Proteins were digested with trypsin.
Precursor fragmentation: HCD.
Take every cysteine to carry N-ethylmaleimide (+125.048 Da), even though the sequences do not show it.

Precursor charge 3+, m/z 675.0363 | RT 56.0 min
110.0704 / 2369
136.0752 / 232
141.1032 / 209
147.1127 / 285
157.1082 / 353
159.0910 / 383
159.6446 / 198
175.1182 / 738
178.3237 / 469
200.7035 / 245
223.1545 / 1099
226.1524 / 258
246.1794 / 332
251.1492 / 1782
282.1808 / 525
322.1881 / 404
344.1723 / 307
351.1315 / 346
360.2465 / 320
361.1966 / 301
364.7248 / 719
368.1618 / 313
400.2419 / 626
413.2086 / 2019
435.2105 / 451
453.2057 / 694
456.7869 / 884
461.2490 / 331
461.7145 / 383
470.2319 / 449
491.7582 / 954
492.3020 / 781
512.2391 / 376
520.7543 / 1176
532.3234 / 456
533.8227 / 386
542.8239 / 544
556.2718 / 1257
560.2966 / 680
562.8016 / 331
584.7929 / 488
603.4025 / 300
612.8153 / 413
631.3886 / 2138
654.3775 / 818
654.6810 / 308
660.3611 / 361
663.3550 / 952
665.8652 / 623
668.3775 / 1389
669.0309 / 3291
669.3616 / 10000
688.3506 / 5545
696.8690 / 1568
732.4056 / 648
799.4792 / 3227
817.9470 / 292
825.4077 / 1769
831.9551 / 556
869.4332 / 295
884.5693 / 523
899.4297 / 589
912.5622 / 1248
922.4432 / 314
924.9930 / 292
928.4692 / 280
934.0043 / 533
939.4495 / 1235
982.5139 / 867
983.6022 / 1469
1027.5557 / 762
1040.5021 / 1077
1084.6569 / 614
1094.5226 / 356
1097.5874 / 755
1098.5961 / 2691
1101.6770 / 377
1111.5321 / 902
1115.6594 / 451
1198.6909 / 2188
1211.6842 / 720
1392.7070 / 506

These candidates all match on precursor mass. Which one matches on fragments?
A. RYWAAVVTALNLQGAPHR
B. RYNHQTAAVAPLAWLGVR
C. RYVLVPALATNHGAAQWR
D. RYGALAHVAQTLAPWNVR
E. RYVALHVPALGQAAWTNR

Answer: C (RYVLVPALATNHGAAQWR).

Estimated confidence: secure
Assignments: y1+ 175.1182, y2+ 361.1966, y4+ 560.2966, y6+ 688.3506, y7+ 825.4077, y7++ 413.2086, y8+ 939.4495, y8++ 470.2319, y9+ 1040.5021, y9++ 520.7543, y10+ 1111.5321, y10++ 556.2718, y11++ 612.8153, y13+ 1392.7070, y17++ 934.0043, b4+ 532.3234, b5+ 631.3886, b6++ 364.7248, b7+ 799.4792, b7++ 400.2419, b8+ 912.5622, b8++ 456.7869, b9+ 983.6022, b9++ 492.3020, b10+ 1084.6569, b10++ 542.8239, b11+ 1198.6909, b12++ 668.3775, b14++ 732.4056, b16++ 831.9551, b17++ 924.9930, y1-H2O+ 157.1082, y2-NH3+ 344.1723, y8-NH3++ 461.7145, y9-NH3++ 512.2391, y10-NH3+ 1094.5226, b10-H2O++ 533.8227, a8+ 884.5693, precursor-H2O+++ 669.0309, precursor-NH3+++ 669.3616, internal PAL 282.1808, Imm-H 110.0704, Imm-Y 136.0752, Imm-W 159.0910